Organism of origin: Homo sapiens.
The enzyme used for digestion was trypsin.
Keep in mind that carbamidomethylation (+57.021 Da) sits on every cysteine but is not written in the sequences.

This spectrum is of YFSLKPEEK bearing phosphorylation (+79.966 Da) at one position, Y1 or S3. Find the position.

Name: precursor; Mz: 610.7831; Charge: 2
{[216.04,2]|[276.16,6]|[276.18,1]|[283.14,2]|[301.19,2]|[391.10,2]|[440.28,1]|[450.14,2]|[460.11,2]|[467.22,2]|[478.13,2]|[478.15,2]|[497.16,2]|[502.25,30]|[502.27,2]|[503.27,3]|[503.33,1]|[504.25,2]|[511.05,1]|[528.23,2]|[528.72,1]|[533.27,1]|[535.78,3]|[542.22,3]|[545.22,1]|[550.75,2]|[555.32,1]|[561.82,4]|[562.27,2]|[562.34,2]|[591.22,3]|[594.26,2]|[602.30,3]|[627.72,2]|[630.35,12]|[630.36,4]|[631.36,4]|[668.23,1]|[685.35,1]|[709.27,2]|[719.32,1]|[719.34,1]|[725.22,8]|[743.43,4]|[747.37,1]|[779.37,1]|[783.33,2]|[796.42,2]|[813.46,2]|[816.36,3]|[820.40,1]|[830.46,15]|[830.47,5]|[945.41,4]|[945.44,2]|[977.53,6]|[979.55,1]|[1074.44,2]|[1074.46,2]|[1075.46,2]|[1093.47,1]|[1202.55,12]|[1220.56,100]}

The modified residue is Y1: Y[Phospho]FSLKPEEK. The site that agrees with b2 at 391.10, y7 at 830.46 and y8 at 977.53 is Y1 and not S3.

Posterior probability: 0.99
Labelled peaks: {"216.04": "a1", "276.16": "y2", "391.10": "b2", "450.14": "a3", "478.13": "b3", "502.25": "y4", "528.72": "b8-H2O++", "591.22": "b4", "630.35": "y5", "719.32": "b5", "743.43": "y6", "816.36": "b6", "830.46": "y7", "945.41": "b7", "977.53": "y8", "1074.46": "b8", "1075.46": "b8 isotope", "1220.56": "p"}